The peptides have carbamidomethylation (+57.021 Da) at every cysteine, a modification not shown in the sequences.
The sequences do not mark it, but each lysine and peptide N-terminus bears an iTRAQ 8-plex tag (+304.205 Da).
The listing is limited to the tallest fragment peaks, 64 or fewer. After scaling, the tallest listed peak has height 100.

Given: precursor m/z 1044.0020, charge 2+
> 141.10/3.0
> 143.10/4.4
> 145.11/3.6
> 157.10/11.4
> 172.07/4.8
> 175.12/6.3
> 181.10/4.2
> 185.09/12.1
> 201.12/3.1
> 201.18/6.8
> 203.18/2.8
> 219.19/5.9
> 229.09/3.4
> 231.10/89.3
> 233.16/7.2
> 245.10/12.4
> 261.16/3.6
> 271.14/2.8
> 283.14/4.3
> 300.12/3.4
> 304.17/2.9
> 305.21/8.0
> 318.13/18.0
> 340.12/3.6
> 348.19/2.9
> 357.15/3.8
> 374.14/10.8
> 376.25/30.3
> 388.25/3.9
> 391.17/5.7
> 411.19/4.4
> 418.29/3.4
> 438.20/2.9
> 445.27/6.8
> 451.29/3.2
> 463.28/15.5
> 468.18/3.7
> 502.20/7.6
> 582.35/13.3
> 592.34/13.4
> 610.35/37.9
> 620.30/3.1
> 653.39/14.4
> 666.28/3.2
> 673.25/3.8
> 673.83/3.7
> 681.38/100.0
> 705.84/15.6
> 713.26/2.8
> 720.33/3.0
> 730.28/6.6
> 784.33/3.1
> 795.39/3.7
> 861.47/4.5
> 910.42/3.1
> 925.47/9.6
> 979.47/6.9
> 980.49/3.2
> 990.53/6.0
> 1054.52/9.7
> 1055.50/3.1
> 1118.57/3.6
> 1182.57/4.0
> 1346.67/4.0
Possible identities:
  ASFAPM[Oxidation]EQGNGVFLSPD - highly likely
Modified residues: oxidation on M6; Protein: Uncharacterized protein (PTTT1_LOCUS47376, A0A8J9XBX1); Location: 31-47; Order not fixed by the main ion series: P5-M6, G9-L14, P16-D17
Peak annotations:
  157.10 internal-GV
  172.07 internal-GN
  185.09 internal-SP
  229.09 internal-GNG
  231.10 y2
  233.16 internal-FL-CO
  245.10 internal-PM[Oxidation]
  261.16 internal-FL
  271.14 internal-NGV
  300.12 y3-H2O
  318.13 y3
  348.19 internal-FLS
  357.15 internal-QGNG
  374.14 internal-PM[Oxidation]E
  376.25 b1
  445.27 b2-H2O
  463.28 b2
  502.20 internal-PM[Oxidation]EQ
  582.35 a3
  592.34 b3-H2O
  610.35 b3
  653.39 a4
  681.38 b4
  861.47 b6-CH4SO
  925.47 b6
  1054.52 b7
  1118.57 b8-CH4SO
  1182.57 b8

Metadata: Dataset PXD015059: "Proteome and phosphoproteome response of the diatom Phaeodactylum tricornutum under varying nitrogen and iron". Source organism: Phaeodactylum tricornutum. The diatom Phaeodactylum tricornutum was grown under varying iron levels over a diel cycle, or under short-term nitrogen changes with different nitrogen sources. The proteome and phosphoproteome were profiled with iTRAQ labelling to find phosphorylation changes tied to nutrient status. Sample conditions: material: cells. Protein digestion was performed with trypsin. Mass spectrometer used: LTQ Orbitrap Velos.